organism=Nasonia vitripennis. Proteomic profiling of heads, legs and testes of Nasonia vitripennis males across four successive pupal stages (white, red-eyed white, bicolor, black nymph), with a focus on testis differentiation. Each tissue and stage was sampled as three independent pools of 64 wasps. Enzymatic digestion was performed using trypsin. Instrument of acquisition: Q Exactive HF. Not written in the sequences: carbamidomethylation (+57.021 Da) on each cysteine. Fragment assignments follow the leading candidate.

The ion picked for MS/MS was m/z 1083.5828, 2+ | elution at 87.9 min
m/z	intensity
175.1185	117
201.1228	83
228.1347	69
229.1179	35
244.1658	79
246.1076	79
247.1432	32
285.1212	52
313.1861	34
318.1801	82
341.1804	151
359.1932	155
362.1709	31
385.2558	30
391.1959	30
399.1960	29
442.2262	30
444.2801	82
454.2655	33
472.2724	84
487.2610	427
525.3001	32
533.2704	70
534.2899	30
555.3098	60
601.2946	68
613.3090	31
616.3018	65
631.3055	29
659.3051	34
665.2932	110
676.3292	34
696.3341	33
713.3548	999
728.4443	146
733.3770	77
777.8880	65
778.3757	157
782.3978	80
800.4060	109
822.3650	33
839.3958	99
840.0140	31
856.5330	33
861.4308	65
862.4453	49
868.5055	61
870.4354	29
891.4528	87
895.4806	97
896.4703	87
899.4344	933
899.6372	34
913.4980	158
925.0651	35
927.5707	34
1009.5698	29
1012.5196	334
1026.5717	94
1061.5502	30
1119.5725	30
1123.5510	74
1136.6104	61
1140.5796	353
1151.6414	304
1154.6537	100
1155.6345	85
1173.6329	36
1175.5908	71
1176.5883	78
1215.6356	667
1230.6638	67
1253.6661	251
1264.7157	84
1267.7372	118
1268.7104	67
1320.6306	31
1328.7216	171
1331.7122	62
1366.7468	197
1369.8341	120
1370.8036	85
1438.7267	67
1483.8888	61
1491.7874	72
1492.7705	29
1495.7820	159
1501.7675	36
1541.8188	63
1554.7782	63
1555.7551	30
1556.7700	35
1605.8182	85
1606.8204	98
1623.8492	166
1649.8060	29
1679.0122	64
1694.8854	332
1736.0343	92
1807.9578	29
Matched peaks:
y1: 175.1185
y4: 487.2610
y5: 616.3018
y6: 713.3548
y7: 899.4344
y8: 1012.5196
y9: 1140.5796
y10: 1253.6661
y11: 1366.7468
y12: 1495.7820
y13: 1623.8492
y14: 1694.8854
y15: 1807.9578
b3: 246.1076
b4: 359.1932
b5: 472.2724
b8: 800.4060
b9: 913.4980
b10: 1026.5717
b11: 1154.6537
b12: 1267.7372
y6-NH3: 696.3341
y9-NH3: 1123.5510
y13-H2O: 1605.8182
y13-NH3: 1606.8204
b4-H2O: 341.1804
b5-H2O: 454.2655
b6-H2O: 525.3001
b8-H2O: 782.3978
b9-H2O: 895.4806
b9-NH3: 896.4703
b10-NH3: 1009.5698
b11-H2O: 1136.6104
a5: 444.2801
int SL: 201.1228
int IAQ: 313.1861
int IAQE: 442.2262
Peptide call: TGSLIAQELLQIWPEPTNR [very strong]
Modifications: none; Calculated monoisotopic mass: 2165.1481 Da; Intensity explained: 58%; Bonds covered: 14 of 18; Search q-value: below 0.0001
Looks chimeric with: IKENFEIFDFSLTDEEINSIQSIATGER/3 at m/z 1082.54, with y5 533.2704, y7 733.3770, y10 1061.5502, y11 1175.5908